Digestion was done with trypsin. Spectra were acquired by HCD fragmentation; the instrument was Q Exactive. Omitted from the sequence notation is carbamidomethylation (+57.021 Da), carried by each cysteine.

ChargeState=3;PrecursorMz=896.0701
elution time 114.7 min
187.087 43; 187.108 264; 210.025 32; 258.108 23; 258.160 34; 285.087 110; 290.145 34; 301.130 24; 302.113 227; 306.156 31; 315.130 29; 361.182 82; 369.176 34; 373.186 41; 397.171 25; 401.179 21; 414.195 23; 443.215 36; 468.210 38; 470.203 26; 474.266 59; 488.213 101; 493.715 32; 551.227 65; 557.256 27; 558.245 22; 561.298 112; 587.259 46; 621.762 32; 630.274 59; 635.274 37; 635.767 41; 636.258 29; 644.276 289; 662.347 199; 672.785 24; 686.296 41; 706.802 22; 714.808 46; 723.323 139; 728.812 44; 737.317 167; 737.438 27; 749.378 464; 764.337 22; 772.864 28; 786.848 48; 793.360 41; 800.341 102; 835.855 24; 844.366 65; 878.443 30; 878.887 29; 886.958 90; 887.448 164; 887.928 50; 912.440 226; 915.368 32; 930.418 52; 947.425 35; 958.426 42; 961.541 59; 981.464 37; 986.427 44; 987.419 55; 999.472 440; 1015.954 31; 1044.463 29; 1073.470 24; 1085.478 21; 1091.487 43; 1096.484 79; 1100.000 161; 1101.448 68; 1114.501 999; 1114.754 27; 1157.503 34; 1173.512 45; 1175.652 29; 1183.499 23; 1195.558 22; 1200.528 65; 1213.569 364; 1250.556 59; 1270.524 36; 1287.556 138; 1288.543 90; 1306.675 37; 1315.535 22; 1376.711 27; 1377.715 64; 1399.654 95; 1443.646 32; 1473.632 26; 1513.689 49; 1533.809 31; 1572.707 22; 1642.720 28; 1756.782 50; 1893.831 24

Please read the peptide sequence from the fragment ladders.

The precursor's neutral mass is 2685.188 Da, given m/z 896.0701 and charge 3+.

y ions read from the C-terminal end; the starting point is water plus a proton (19.018):
y2 290.145: +271.127 = perhaps D + R (order unknown)
y3 361.182: +71.037 = A
y4 474.266: +113.084 = L/I
y5 561.298: +87.032 = S
y6 662.347: +101.049 = T
y7 749.378: +87.031 = S
y8 912.440: +163.062 = Y
y9 999.472: +87.032 = S
y10 1114.501: +115.029 = D
y11 1213.569: +99.068 = V
y12 1399.654: +186.085 = W
y13 1513.689: +114.035 = N
y14 1642.720: +129.031 = E
y15 1756.782: +114.062 = N
y16 1893.831: +137.049 = H
Step from the final y ion to the whole peptide (MH+): 792.36 = a stretch of undetermined residues

Reading from the N-terminal end, the b series starts at a proton (1.007):
b2 187.108: +186.101 = perhaps S + V (order unknown)
b3 373.186: +186.078 = W
b4 488.213: +115.027 = D
b? 793.360: +305.147 = a stretch of undetermined residues
b? 930.418: +137.058 = H
b? 1044.463: +114.045 = N
b? 1173.512: +129.049 = E
b? 1287.556: +114.044 = N
b? 1473.632: +186.076 = W
b? 1572.707: +99.075 = V

Putting the steps together: [gap 186.101]WD[gap 305.147]HNENWVDSYSTSLA[gap 271.127]. This is not a full sequence. Read L as L or I.

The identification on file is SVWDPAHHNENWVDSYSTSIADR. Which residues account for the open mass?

Gap 186.101 -> SV (186.100)
Gap 305.147 -> PAH (305.149)
Gap 271.127 -> DR (271.128)
The peptide's calculated mass is 2685.184 Da.

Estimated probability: 0.99
Interpreted peaks:
290.145 → y2
361.182 → y3
474.266 → y4
561.298 → y5
662.347 → y6
749.378 → y7
912.440 → y8
999.472 → y9
1114.501 → y10
1213.569 → y11
1399.654 → y12
1513.689 → y13
1642.720 → y14
1756.782 → y15
878.887 → y15²⁺
1893.831 → y16
947.425 → y16²⁺
1015.954 → y17²⁺
1100.000 → y19²⁺
1157.503 → y20²⁺
1250.556 → y21²⁺
187.108 → b2
373.186 → b3
488.213 → b4
793.360 → b7
930.418 → b8
1044.463 → b9
1173.512 → b10
587.259 → b10²⁺
1287.556 → b11
644.276 → b11²⁺
1473.632 → b12
737.317 → b12²⁺
1572.707 → b13
786.848 → b13²⁺
844.366 → b14²⁺
981.464 → y9-H2O
1096.484 → y10-H2O
1195.558 → y11-H2O
1091.487 → y19-NH3²⁺
470.203 → b4-H2O
1270.524 → b11-NH3
635.274 → b11-H2O²⁺
635.767 → b11-NH3²⁺
728.812 → b12-NH3²⁺
835.855 → b14-NH3²⁺
301.130 → int NW
302.113 → int WD
306.156 → int PAH
401.179 → int VWD
443.215 → int PAHH
557.256 → int PAHHN
686.296 → int PAHHNE